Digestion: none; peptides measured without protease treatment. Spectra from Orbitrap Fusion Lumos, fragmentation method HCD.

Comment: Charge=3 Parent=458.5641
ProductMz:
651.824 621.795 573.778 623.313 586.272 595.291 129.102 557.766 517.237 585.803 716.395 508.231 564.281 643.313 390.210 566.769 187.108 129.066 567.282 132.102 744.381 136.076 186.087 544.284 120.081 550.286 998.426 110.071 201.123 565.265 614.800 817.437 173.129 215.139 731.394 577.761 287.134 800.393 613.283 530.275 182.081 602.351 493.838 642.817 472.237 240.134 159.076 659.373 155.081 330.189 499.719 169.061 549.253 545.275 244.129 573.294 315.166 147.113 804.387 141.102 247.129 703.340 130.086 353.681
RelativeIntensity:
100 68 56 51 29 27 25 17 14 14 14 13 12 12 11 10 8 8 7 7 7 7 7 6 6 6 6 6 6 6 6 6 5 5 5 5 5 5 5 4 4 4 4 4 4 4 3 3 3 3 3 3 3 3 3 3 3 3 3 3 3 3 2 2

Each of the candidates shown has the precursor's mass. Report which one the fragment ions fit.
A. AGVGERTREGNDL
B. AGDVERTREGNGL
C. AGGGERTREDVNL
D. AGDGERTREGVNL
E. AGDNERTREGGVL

Answer: A, AGVGERTREGNDL. Per candidate, the matched b and y ions number 10 for A, 5 for B, 6 for C, 5 for D and 6 for E.

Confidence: 0.99
Annotated peaks:
129.07 → b2
132.10 → y1
247.13 → y2
472.24 → y8-NH3^2+
564.28 → b11^2+
565.27 → y10-NH3^2+
573.78 → y10^2+
613.28 → b12-NH3^2+
614.80 → y11-NH3^2+
621.80 → b12^2+
623.31 → y11^2+
642.82 → y12-H2O^2+
643.31 → y12-NH3^2+
651.82 → y12^2+
703.34 → y6
804.39 → y7